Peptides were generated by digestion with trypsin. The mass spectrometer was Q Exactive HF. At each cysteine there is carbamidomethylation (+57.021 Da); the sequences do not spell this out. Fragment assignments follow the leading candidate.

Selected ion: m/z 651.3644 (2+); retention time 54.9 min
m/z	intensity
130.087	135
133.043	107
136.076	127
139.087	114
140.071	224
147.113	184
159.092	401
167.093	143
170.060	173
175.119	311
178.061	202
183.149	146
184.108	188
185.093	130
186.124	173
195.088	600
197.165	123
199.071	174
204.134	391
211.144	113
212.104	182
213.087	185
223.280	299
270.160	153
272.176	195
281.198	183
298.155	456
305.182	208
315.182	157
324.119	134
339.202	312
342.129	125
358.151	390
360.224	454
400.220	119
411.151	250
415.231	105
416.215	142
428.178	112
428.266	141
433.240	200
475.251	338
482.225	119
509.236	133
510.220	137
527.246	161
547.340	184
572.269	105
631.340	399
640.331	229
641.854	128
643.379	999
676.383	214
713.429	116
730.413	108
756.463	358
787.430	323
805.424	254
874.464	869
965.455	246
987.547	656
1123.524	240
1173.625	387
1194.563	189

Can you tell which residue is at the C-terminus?
Lysine, written K.

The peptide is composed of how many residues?
Its length is 13 residues.

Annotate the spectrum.
y1-NH3 = 130.087 | y1 = 147.113 | W immonium = 159.092 | y2-H2O = 186.124 | y2 = 204.134 | b2-NH3 = 298.155 | b2 = 315.182 | y4 = 360.224 | b3 = 428.266 | y5 = 475.251 | y7 = 631.340 | y8 = 730.413 | y9 = 787.430 | y10 = 874.464 | y11 = 987.547 | y12 = 1173.625

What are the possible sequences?
KWISGVGVDGVGK
Match confidence: 0.99
Probably mixed in: GHYLNATAGTCEEMIKR (3+, m/z 650.98): y1 = 175.119 | b2 = 195.088 | b3 = 358.151 | y4 = 547.340 | y5 = 676.383 | y6 = 805.424 | y7 = 965.455 | y9 = 1123.524 | y10 = 1194.563